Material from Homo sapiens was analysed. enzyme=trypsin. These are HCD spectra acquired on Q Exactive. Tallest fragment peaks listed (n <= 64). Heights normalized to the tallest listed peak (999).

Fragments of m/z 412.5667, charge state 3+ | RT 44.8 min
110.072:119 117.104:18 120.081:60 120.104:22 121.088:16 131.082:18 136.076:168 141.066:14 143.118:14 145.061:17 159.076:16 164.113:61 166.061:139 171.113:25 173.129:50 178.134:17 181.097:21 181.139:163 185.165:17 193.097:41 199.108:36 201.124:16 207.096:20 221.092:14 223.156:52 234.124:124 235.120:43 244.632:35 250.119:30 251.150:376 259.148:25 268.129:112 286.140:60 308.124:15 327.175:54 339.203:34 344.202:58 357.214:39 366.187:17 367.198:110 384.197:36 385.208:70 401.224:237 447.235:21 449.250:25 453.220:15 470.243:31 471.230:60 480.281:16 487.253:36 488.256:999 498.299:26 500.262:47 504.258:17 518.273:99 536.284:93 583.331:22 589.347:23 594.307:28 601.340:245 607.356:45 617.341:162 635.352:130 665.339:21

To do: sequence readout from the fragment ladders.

The neutral mass of the precursor (m/z 412.5667, 3+) is 1234.678 Da.

Here is the y series, read from the C-terminus and starting from water plus a proton (19.018):
y1 181.139: +162.121 = R(+6.02)
y2 344.202: +163.063 = Y
y3 401.224: +57.022 = G
y4 488.256: +87.032 = S
y5 601.340: +113.084 = L/I
From the last y ion up to MH+: 634.35 = a gap (residues unknown)

b series, N-terminal end first, starting from the mass of a proton (1.007):
b2 251.150: +250.143 = a gap (could be H + L/I, in either order)
b4 449.250: +198.100 = a gap (could be P + T, in either order)
b5 536.284: +87.034 = S
b6 635.352: +99.068 = V

Reading, N- to C-terminus: (250.143 Da)(198.100 Da)SVLSGYR(+6.02) (unresolved stretches are given as masses). Read L as L or I.

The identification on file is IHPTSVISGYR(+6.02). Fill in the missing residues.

- IH: calculated 250.143, observed 250.143
- PT: calculated 198.100, observed 198.100
Peptide mass: 1234.677 Da (calculated).

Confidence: 99%
Explained peaks:
  110.072 Imm-H
  136.076 Imm-Y
  145.061 int. SG
  164.113 y1-NH3
  171.113 int. PT-CO
  173.129 int. IS-CO
  181.097 int. PT-H2O
  181.139 y1
  193.097 int. GY-CO
  199.108 int. PT
  201.124 int. IS
  221.092 int. GY
  223.156 a2
  235.120 int. HP
  244.632 y4++
  251.150 b2
  268.129 int. PTS-H2O
  286.140 int. PTS
  308.124 int. SGY
  327.175 y2-NH3
  344.202 y2
  357.214 int. VISG
  384.197 y3-NH3
  385.208 int. PTSV
  401.224 y3
  449.250 b4
  470.243 y4-H2O
  471.230 y4-NH3
  488.256 y4
  518.273 b5-H2O
  536.284 b5
  583.331 y5-H2O
  601.340 y5
  607.356 a6
  617.341 b6-H2O
  635.352 b6